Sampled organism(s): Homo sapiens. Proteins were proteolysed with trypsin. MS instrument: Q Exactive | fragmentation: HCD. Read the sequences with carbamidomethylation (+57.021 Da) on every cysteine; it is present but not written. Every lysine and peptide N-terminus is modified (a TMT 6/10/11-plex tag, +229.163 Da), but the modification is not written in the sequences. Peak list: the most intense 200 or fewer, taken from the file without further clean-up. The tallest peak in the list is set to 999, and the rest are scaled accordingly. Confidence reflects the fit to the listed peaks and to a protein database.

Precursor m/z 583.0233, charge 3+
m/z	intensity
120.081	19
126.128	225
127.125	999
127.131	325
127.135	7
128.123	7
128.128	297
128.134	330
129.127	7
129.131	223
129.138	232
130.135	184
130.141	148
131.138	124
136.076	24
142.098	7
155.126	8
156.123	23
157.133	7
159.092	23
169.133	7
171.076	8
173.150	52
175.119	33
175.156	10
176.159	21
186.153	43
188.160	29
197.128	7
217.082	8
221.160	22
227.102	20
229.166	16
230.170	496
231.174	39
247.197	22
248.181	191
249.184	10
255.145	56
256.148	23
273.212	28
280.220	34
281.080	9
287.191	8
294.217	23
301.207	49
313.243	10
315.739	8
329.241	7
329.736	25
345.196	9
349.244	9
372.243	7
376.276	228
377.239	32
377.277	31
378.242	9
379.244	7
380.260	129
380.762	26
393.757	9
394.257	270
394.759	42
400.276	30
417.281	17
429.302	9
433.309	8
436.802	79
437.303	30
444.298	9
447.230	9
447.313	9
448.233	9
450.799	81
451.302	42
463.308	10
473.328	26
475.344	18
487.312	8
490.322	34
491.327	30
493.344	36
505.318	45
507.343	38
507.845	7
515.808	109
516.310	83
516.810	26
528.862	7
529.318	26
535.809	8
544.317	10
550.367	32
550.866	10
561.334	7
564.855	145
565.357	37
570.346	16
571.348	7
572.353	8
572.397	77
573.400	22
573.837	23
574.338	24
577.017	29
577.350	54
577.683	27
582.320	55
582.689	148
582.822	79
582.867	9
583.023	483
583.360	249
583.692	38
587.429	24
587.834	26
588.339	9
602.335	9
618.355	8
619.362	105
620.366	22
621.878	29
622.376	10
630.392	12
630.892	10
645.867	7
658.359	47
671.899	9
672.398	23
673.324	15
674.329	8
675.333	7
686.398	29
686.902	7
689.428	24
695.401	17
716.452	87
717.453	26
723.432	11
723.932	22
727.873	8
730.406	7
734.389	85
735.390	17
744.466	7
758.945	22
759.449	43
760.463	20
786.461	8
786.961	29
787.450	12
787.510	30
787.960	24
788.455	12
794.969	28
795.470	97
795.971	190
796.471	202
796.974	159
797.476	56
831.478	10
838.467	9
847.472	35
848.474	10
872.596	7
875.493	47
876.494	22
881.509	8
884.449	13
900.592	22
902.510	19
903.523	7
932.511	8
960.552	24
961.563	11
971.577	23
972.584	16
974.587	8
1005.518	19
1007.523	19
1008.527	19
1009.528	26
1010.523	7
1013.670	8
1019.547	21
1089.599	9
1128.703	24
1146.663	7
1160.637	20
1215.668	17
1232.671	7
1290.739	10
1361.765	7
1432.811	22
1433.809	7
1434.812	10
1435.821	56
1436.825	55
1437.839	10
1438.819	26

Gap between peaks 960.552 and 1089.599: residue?
For a gap of 129.047, the match is glutamate (E), with residue mass 129.043.

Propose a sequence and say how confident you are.
KAELLDNEK, probability 90%

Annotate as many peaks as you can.
127.125  reporter
230.170  whole tag
583.023  precursor+++
128.134  reporter
127.131  reporter
128.128  reporter
394.257  b3++
583.360  precursor+++ 13C
129.138  reporter
376.276  y1
126.128  reporter
129.131  reporter
130.135  reporter
130.141  reporter
564.855  b6++
131.138  reporter
619.362  y3
734.389  y4
450.799  b4++
577.350  precursor-NH3+++
505.318  y2
451.302  b4++ 13C
394.759  b3++ 13C
231.174  whole tag 13C
507.343  b5++
583.692  precursor+++ 13C2
565.357  b6++ 13C
847.472  y5
377.277  y1 13C
787.510  b3
621.878  b7++
577.017  precursor-H2O+++
686.398  b8++
577.683  precursor-NH3+++ 13C
329.736  b2++
1128.703  b6
587.429  b1
960.552  y6
294.217  b1++
900.592  b4
620.366  y3 13C
1160.637  y8
735.390  y4 13C
961.563  y6 13C
622.376  b7++ 13C
848.474  y5 13C
602.335  y3-NH3
1089.599  y7
487.312  y2-H2O
1013.670  b5
686.902  b8++ 13C
127.135  reporter
128.123  reporter
507.845  b5++ 13C
872.596  a4
129.127  reporter